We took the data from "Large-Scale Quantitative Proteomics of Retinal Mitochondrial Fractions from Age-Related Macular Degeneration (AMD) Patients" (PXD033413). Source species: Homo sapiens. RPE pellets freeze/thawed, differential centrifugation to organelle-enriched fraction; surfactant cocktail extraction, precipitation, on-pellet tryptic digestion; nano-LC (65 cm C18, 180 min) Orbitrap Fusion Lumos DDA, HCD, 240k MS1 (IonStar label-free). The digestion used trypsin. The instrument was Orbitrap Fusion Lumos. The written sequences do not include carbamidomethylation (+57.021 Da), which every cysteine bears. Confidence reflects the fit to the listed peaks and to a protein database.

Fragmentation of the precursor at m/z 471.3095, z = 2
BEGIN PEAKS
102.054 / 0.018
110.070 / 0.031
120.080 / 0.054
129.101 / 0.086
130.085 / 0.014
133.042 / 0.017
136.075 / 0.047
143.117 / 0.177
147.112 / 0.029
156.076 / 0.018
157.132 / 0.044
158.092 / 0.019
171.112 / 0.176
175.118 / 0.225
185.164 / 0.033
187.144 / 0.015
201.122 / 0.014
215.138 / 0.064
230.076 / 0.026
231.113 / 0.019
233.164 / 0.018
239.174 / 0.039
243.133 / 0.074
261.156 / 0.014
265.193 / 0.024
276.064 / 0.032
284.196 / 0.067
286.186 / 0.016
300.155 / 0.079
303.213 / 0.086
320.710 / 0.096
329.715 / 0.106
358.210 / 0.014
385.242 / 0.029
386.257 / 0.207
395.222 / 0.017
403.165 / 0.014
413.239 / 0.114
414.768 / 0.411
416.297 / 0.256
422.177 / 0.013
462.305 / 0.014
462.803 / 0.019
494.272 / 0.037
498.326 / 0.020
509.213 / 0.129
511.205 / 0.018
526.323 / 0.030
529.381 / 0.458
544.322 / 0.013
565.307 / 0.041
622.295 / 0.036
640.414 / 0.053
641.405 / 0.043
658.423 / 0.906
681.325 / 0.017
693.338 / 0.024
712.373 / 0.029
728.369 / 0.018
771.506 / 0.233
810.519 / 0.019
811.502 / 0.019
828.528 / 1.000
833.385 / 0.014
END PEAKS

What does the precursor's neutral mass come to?
940.604 Da. Working: subtract the proton mass 1.00728 from the m/z, then multiply by 2.

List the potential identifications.
IGIEIIKR (99%)

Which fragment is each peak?
* 102.054 = immonium E
* 143.117 = a2
* 158.092 = y1-NH3
* 171.112 = b2
* 175.118 = y1
* 215.138 = internal-IE-CO
* 243.133 = internal-IE
* 265.193 = y4^2+
* 284.196 = b3
* 286.186 = y2-NH3
* 300.155 = internal-GIE
* 303.213 = y2
* 320.710 = y5-H2O^2+
* 329.715 = y5^2+
* 385.242 = a4
* 386.257 = y6^2+
* 413.239 = b4
* 414.768 = y7^2+
* 416.297 = y3
* 462.305 = p-H2O^2+
* 498.326 = a5
* 526.323 = b5
* 529.381 = y4
* 640.414 = y5-H2O
* 658.423 = y5
* 771.506 = y6
* 810.519 = y7-H2O
* 811.502 = y7-NH3
* 828.528 = y7

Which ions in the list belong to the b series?
b2, b3, b4 and b5.

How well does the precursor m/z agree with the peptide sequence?
Calculated m/z 471.3108 implies an error of -2.7 ppm.

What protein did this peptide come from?
60 kDa heat shock protein, mitochondrial (HSPD1, P10809), residues 463 to 470.